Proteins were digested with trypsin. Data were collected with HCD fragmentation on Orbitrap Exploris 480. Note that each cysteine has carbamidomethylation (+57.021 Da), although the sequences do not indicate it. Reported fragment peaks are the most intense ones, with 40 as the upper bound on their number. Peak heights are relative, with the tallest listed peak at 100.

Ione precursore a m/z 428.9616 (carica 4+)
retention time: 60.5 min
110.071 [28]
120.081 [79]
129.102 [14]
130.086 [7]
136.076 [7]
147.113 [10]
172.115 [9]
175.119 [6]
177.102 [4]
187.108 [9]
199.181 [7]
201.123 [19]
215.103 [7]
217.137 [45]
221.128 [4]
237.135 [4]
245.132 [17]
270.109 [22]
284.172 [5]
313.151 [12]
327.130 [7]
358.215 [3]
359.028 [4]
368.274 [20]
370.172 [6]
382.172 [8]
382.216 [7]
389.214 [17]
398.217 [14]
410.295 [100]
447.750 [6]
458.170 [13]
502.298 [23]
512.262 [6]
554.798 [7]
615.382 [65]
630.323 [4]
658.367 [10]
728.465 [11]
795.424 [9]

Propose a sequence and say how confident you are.
PGDMGFDVVHFNLHK (confident, 99%)

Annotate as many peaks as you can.
110.071 imm H
120.081 imm F
129.102 y1-H2O+
130.086 y1-NH3+
147.113 y1+
270.109 b3+
284.172 y2+
398.217 y6++
447.750 y7++
458.170 b5+
512.262 int HFNL
554.798 y9++
658.367 y5+
795.424 y6+

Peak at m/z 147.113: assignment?
You are looking at y1+ at m/z 147.113, which corresponds to the last residue (K), charge 1+.

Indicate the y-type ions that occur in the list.
y1, y2, y5, y6, y7 and y9.